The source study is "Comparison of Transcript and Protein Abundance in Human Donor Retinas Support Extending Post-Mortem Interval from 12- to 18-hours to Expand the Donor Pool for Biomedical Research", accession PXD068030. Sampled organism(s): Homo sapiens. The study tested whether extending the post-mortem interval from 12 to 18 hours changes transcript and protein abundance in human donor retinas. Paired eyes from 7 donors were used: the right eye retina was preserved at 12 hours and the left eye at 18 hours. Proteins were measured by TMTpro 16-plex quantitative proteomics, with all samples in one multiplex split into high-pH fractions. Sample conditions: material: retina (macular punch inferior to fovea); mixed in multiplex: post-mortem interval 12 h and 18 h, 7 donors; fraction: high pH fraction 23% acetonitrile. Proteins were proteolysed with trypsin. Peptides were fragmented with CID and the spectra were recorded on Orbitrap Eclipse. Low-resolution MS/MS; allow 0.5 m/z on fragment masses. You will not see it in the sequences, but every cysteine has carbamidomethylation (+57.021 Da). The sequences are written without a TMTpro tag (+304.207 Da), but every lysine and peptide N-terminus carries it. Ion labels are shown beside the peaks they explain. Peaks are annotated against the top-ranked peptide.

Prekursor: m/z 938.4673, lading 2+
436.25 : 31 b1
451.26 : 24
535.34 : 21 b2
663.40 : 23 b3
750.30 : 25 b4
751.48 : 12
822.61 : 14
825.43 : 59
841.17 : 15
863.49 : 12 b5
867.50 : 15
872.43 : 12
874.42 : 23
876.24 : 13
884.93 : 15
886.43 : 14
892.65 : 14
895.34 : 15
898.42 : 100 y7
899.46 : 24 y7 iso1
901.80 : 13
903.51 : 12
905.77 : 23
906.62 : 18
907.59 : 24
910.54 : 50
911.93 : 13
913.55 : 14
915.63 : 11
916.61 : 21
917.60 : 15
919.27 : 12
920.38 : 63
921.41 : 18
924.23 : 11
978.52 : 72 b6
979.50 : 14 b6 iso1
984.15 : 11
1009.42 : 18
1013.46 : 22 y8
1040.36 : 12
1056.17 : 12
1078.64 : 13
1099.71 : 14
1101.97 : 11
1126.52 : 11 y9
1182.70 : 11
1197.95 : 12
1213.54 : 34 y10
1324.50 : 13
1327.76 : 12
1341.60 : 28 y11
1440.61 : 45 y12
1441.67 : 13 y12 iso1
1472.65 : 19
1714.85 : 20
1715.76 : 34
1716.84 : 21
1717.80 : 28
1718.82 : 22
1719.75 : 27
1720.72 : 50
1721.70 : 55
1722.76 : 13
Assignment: MVQSIDFQTEMSR 99%
Elemental formula: C73[13C]7H131N19[15N]2O26S2
Theoretical neutral mass: 1874.9191 Da
Error: +0.5 ppm
Bonds covered: 6 of 12
Protein's organism: Homo sapiens
Measured neutral mass: 1874.920 Da
Stretches of unproven order: F7-R13